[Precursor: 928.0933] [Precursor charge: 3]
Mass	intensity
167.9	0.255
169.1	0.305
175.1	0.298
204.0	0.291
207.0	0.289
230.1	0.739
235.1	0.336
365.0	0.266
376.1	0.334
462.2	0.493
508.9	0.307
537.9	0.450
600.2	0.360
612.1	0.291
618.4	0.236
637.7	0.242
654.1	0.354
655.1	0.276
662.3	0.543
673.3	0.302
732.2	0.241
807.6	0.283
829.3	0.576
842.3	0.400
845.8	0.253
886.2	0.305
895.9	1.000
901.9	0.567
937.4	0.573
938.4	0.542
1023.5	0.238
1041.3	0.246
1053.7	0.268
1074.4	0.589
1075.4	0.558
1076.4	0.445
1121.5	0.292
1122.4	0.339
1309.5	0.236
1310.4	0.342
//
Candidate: no peptide assigned

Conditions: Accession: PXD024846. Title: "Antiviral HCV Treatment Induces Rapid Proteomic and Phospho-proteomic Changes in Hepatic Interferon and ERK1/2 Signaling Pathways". The sample is from Homo sapiens. Sample details: material: liver biopsy; clinical group: chronic hepatitis C virus infection; treatment: before and after direct-acting antiviral therapy mixed in TMT plex. Data were collected on Orbitrap Fusion. Expect fragment mass errors of up to 0.5 m/z.